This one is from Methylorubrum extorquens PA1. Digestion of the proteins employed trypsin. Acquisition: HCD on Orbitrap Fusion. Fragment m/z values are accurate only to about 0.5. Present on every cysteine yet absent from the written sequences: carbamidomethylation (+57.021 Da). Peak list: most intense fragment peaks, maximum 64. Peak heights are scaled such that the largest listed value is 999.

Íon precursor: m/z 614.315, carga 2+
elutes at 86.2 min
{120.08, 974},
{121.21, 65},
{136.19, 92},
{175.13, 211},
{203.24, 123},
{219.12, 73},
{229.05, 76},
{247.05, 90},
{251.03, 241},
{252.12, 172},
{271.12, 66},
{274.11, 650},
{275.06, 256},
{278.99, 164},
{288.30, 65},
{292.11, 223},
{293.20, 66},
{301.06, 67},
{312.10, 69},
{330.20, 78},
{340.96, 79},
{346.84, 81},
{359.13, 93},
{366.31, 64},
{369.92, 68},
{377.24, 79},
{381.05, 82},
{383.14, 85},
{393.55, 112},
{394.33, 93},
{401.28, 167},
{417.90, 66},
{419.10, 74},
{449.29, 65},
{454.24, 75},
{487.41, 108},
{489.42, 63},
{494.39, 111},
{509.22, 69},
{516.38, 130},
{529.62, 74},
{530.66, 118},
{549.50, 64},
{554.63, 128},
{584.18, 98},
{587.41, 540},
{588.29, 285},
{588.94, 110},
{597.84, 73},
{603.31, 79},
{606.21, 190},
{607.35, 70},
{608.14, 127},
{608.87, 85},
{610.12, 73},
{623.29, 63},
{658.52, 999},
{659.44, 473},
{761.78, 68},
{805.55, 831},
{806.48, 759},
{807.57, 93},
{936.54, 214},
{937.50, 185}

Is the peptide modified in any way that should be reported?
No, there is none to report.

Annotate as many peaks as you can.
- immonium F, 120.08
- y1, 175.13
- y2-17, 271.12
- b3-18, 274.11
- y2, 288.30
- b3, 292.11
- y3, 401.28
- y4, 516.38
- y5, 587.41
- b6-18, 623.29
- y6, 658.52
- y6+i, 659.44
- y7, 805.55
- y8, 936.54

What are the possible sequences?
GSFMFAADLLR
Match confidence: 99%
Could also be: none